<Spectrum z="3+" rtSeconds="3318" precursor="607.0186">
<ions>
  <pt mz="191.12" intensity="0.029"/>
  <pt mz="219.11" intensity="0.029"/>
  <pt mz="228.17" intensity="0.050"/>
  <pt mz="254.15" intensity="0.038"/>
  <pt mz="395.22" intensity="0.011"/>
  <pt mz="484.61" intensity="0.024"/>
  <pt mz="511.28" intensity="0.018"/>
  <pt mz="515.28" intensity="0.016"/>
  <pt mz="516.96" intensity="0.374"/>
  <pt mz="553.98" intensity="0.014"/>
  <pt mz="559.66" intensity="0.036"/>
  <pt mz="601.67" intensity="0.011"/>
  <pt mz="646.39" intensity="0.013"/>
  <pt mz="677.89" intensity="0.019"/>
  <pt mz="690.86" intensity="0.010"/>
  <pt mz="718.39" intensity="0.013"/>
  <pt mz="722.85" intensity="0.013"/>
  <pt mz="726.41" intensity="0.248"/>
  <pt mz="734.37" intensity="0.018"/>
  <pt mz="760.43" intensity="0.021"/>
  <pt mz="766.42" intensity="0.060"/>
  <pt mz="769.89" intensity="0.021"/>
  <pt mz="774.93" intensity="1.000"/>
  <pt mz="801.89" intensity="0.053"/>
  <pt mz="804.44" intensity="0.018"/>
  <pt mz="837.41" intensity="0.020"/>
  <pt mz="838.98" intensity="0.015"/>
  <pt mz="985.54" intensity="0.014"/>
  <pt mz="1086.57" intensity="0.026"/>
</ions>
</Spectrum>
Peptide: [+43.0058]-VKPPVRNPQNSTVLAR
Certainty: 0.90
Alternatives: n/a
PTMs: carbamylation on the N-terminus
Mass error: +6.3 ppm
Bonds covered: 7 of 15
Measured neutral mass: 1818.034 Da
Residues whose order the peaks leave open: V5-N7, P8-Q9, S11-R16
Fragment matches: y6 (646.39); y7 (760.43); y9 (985.54); y12^2+ (677.89); y13^2+ (726.41); y13^3+ (484.61); y14^2+ (774.93); y14^3+ (516.96); y15^2+ (838.98); y15^3+ (559.66); y14-17^2+ (766.42); b2-17 (254.15)

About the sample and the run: Taxon: Homo sapiens. A methods benchmark asking whether a fast online 2D SCX-RP UHPLC-MS/MS workflow can match or beat long-gradient 1D RP UHPLC-MS/MS for proteome coverage, given total analysis time and sample amount. A human cell lysate digest was analysed by 1D runs with gradients from 45 to 600 min in triplicate, and by 2D runs with short or long gradients over SCX salt-step fractions. Enzyme: trypsin. MS/MS fragmentation: HCD.